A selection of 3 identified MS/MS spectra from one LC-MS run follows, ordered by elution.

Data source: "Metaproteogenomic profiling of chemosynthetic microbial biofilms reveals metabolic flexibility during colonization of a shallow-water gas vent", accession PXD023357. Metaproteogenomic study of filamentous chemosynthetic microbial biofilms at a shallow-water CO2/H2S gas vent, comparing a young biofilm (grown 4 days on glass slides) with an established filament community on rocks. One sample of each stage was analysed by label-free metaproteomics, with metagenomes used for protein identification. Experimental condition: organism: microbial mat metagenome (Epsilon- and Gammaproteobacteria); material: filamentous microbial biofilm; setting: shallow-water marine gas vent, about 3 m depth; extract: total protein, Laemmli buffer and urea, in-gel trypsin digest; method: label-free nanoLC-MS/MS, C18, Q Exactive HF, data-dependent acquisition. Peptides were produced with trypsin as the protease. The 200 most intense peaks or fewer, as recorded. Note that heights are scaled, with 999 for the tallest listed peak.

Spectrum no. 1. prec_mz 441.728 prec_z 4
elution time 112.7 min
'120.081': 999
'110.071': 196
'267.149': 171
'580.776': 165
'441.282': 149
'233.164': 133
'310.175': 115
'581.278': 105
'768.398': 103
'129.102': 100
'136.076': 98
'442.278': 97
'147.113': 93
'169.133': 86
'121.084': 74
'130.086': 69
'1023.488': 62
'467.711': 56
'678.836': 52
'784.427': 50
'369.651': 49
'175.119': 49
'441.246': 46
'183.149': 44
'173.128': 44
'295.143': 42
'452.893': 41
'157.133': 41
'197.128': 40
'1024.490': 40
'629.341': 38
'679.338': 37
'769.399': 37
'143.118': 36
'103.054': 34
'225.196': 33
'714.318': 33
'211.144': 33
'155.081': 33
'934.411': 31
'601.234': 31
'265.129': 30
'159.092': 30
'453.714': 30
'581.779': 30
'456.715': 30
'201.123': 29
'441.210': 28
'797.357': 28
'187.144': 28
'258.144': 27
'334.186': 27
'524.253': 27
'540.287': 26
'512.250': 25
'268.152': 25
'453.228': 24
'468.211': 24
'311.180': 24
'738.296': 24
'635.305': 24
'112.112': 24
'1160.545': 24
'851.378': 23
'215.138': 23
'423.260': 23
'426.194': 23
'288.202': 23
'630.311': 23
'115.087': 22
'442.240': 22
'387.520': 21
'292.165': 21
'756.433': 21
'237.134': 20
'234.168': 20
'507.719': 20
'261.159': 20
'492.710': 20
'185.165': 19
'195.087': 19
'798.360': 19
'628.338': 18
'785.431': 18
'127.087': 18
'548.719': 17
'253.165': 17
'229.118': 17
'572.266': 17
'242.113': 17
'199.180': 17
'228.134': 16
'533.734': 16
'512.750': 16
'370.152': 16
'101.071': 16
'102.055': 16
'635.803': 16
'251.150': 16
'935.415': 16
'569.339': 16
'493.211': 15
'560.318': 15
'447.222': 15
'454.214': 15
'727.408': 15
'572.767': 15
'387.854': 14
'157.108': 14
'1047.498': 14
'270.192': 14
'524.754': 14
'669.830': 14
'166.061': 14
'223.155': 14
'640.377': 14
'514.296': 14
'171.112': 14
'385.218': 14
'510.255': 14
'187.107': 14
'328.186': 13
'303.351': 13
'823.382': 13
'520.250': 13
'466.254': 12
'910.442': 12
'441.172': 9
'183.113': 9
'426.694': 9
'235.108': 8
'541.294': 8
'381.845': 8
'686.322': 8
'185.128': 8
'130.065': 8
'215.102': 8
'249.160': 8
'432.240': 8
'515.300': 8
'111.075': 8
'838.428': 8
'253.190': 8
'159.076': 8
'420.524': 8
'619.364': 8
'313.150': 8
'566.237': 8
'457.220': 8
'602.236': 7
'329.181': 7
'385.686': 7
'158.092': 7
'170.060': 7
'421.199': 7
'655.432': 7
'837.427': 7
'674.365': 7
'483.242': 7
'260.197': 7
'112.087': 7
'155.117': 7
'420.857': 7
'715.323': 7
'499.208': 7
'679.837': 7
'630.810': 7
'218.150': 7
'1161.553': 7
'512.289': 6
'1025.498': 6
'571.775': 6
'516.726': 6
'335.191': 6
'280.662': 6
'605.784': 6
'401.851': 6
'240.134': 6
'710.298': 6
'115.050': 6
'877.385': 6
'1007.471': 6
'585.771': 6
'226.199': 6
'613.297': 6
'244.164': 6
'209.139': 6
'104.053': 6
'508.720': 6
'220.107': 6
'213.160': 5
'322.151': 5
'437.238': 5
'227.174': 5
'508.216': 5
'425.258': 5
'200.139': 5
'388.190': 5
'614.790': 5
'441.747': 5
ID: FFLPVHGEYNHIYK
Estimated confidence: 99%
PTMs: none
Bonds covered: 11 of 13
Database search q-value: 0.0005
Neutral mass: 1762.883 Da
Residues whose order the peaks leave open: G7-E8
Marked peaks: y1 = 147.113, y2 = 310.175, y3 = 423.260, y4 = 560.318, y4^2 = 280.662, y5 = 674.365, y6 = 837.427, y8 = 1023.488, y8^2 = 512.250, y9 = 1160.545, y9^2 = 580.776, y9^3 = 387.520, y10^2 = 630.311, y11^2 = 678.836, y11^3 = 452.893, b2 = 295.143, y1-H2O = 129.102, y1-NH3 = 130.086, y2-H2O = 292.165, y9-H2O^2 = 571.775, y9-NH3^2 = 572.266, y11-H2O^2 = 669.830, a2 = 267.149, int PV-CO = 169.133, int LP-CO = 183.149, int HG = 195.087, int PV = 197.128, int VH-CO = 209.139, int LP = 211.144, int HI-CO = 223.155, int FL-CO = 233.164, int VH = 237.134, int HI = 251.150, int FL = 261.159, int PVH = 334.186, int PVHGE = 520.250, immonium E = 102.055, immonium H = 110.071, immonium F = 120.081, immonium Y = 136.076, immonium H+i = 111.075, immonium F+i = 121.084, int FL-CO+i = 234.168, a2+i = 268.152, y2+i = 311.180, int PVH+i = 335.191, y9^3+i = 387.854, y9^3+2i = 388.190, y11^3+i = 453.228, y8^2+i = 512.750, y9-NH3^2+i = 572.767, y9^2+i = 581.278, y9^2+2i = 581.779, y10^2+i = 630.810, y11^2+i = 679.338, y11^2+2i = 679.837, y6+i = 838.428, y8+i = 1024.490, y8+2i = 1025.498, y9+i = 1161.553

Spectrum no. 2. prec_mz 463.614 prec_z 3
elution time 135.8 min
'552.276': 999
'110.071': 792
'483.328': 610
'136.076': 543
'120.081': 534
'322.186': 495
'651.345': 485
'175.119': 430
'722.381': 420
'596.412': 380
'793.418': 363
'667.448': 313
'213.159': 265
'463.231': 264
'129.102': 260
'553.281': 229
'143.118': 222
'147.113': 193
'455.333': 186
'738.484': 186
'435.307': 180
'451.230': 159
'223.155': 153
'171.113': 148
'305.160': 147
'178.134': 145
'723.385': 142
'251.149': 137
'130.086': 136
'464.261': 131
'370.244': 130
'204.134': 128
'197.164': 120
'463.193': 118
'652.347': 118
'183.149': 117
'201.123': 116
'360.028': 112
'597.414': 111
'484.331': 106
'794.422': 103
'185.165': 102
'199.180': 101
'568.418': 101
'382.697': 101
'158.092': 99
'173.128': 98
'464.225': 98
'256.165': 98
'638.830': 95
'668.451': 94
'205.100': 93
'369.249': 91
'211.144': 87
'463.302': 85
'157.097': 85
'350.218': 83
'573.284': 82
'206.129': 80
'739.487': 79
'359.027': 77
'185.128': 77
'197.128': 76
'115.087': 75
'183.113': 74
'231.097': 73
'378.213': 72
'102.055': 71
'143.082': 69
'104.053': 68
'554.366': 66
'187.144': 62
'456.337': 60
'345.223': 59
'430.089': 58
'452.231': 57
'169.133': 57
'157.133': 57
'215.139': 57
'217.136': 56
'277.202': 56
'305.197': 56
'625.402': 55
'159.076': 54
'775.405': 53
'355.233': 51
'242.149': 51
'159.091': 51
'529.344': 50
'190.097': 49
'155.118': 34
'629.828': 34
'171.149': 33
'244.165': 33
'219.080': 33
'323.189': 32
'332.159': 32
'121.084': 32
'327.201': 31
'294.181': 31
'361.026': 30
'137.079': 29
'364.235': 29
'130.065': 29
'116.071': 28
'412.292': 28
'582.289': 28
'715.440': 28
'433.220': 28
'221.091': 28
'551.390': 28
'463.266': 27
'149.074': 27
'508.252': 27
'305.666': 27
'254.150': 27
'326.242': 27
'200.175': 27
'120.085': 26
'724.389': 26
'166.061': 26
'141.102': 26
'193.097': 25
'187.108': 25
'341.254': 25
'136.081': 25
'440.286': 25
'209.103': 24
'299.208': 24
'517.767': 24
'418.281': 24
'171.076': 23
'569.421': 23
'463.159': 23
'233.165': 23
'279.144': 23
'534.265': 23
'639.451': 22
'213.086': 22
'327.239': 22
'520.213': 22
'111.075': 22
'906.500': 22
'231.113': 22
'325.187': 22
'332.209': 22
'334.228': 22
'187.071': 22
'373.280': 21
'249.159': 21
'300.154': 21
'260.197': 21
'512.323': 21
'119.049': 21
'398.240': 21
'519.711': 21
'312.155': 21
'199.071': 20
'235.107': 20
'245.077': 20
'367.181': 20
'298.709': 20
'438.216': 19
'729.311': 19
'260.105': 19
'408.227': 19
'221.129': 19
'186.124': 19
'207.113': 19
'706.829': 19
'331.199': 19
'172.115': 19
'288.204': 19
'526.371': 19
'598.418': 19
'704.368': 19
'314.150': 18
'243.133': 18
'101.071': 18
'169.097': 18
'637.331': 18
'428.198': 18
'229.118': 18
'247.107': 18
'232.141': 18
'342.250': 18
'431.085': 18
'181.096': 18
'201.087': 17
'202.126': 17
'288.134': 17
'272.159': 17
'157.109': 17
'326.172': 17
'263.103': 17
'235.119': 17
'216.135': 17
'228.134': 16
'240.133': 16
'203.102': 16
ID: KVAAIIAAVTEFR
Estimated confidence: 99%
PTMs: none
Bonds covered: 10 of 12
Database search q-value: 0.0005
Neutral mass: 1387.820 Da
Residues whose order the peaks leave open: K1-A3
Marked peaks: y1 = 175.119, y2 = 322.186, y3 = 451.230, y4 = 552.276, y5 = 651.345, y6 = 722.381, y7 = 793.418, y8 = 906.500, b3 = 299.208, b4 = 370.244, b5 = 483.328, b6 = 596.412, b6^2 = 298.709, b7 = 667.448, b7^2 = 334.228, b8 = 738.484, y1-H2O = 157.109, y1-NH3 = 158.092, y2-NH3 = 305.160, y3-H2O = 433.220, y4-H2O = 534.265, y6-H2O = 704.368, y7-H2O = 775.405, b2-NH3 = 211.144, b3-H2O^2 = 141.102, b5-H2O^2 = 233.165, a2 = 200.175, a4 = 342.250, a5 = 455.333, a6 = 568.418, a7 = 639.451, int AA-CO = 115.087, int AA = 143.082, int VA-CO = 143.118, int AI-CO = 157.133, int VA = 171.113, int VT-CO = 173.128, int VT-H2O = 183.113, int AI = 185.128, int VT = 201.123, int TE-CO = 203.102, int TE-H2O = 213.086, int TE = 231.097, int VAA = 242.149, int AVT-H2O = 254.150, int AAI = 256.165, int AVT = 272.159, int VAAI = 355.233, int AAII = 369.249, immonium E = 102.055, immonium F = 120.081, immonium F+i = 121.084, int VA+i = 172.115, int VT+i = 202.126, y2+i = 323.189, y3+i = 452.231, a5+i = 456.337, b5+i = 484.331, y4+i = 553.281, a6+i = 569.421, b6+i = 597.414, b6+2i = 598.418, y5+i = 652.347, b7+i = 668.451, y6+i = 723.385, y6+2i = 724.389, b8+i = 739.487, y7+i = 794.422

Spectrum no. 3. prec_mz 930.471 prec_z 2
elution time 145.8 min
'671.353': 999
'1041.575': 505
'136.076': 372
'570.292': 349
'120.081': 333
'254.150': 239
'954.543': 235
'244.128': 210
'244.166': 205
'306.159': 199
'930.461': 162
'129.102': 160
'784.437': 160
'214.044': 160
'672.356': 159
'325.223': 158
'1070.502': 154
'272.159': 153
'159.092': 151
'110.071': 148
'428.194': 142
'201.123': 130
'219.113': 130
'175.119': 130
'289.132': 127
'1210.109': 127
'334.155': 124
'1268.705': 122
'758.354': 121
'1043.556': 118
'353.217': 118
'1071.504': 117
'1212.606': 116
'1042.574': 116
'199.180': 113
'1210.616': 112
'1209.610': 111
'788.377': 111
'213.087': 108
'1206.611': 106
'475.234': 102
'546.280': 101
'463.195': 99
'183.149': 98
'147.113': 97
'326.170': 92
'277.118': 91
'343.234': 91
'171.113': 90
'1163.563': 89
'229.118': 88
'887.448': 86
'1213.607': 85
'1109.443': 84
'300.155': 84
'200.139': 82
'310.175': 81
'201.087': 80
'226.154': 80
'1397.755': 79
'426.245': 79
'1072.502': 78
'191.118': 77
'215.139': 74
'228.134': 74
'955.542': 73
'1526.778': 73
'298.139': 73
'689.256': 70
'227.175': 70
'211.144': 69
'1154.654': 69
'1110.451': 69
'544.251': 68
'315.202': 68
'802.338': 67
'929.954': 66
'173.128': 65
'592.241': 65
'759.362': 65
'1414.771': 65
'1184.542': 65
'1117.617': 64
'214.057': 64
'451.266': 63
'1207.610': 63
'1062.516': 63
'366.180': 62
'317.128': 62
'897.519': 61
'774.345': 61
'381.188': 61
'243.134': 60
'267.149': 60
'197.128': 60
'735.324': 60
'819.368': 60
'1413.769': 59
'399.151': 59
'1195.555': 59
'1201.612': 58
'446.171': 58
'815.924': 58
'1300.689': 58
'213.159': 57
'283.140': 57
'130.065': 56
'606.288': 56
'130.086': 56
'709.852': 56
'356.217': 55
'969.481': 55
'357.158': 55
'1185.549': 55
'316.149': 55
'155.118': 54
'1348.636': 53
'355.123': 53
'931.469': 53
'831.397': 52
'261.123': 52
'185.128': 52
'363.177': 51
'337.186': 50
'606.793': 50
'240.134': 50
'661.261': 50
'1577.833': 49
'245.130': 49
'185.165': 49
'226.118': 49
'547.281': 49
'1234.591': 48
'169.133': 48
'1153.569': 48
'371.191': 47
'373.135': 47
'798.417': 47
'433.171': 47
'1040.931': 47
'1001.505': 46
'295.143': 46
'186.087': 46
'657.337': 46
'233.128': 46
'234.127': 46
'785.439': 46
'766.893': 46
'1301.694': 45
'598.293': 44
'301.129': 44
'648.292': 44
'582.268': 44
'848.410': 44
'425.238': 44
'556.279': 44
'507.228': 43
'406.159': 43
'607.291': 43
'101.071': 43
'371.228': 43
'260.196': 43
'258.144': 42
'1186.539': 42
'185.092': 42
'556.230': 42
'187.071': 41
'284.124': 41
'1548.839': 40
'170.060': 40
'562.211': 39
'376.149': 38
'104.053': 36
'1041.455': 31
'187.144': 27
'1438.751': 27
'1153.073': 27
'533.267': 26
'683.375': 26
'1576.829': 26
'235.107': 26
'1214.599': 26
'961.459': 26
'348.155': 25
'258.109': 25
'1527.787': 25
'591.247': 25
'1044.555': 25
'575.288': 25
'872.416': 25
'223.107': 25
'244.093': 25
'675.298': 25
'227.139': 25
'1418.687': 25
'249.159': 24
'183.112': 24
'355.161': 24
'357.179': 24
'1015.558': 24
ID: WFEENLSGLIPVC(+57.02)APK
Estimated confidence: 99%
PTMs: carbamidomethylation on C13
Bonds covered: 13 of 15
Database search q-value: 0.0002
Neutral mass: 1858.927 Da
Residues whose order the peaks leave open: W1-F2, P11-V12
Marked peaks: y1 = 147.113, y2 = 244.166, y3 = 315.202, y4 = 475.234, y6 = 671.353, y7 = 784.437, y8 = 897.519, y9 = 954.543, y10 = 1041.575, y11 = 1154.654, y12 = 1268.705, y13 = 1397.755, y14 = 1526.778, b2 = 334.155, b3 = 463.195, b4 = 592.241, b6 = 819.368, y1-H2O = 129.102, y1-NH3 = 130.086, y2-H2O = 226.154, y2-NH3 = 227.139, b5-NH3 = 689.256, b6-NH3 = 802.338, a2 = 306.159, int LSG-H2O = 240.134, int LSG = 258.144, int EEN-H2O = 355.123, int PVC(+57.02) = 357.158, int ENL = 357.179, int LSGL = 371.228, int EEN = 373.135, int FEE = 406.159, int PVC(+57.02)A = 428.194, immonium F = 120.081, immonium W = 159.092, y6+i = 672.356, y7+i = 785.439, y9+i = 955.542, y10+i = 1042.574, y14+i = 1527.787
Likely interfering peptide: AFFFNATTDYLPYYK [z=2] - b2 = 219.113, y2 = 310.175, b3 = 366.180, y4 = 570.292, y5 = 683.375, y8 = 1062.516, y9 = 1163.563, y10 = 1234.591, y11 = 1348.636